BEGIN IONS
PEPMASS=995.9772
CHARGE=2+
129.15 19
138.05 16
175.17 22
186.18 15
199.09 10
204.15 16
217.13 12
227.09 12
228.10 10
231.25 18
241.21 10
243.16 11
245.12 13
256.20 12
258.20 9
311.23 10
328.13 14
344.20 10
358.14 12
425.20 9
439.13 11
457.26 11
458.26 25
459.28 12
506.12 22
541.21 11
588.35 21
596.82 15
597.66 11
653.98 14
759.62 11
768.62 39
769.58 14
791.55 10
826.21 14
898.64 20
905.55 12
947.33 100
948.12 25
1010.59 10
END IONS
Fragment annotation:
175.17  y1
243.16  b2
344.20  y3-NH3
358.14  b3
457.26  y8(2+)
458.26  y4
459.28  b4
588.35  b5
596.82  y11-H3PO4(2+)
768.62  y14-H3PO4(2+)
826.21  y15-H3PO4(2+)
947.33  p-H3PO4(2+)
1010.59  y9
Sequence: IEDTEIIS[+79.9663]PVAERPGER
Probability: 99%
Mods: phosphorylation on S8
Formula: C81H136N23O33P
Precursor mass error: -0.5 ppm
Matched intensity: 45%
From protein: Leukemia inhibitory factor receptor (Lifr, P42703)
Protein positions: 915-931
Protein's organism: Mus musculus
Precursor neutral mass: 1989.940 Da
Order not shown by the fragments: I1-E2, I6-S8, V10-R13, P14-E16

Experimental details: The biological material was derived from Mus musculus. Spectra were acquired on Orbitrap Fusion Lumos. Expect fragment mass errors of up to 0.5 m/z.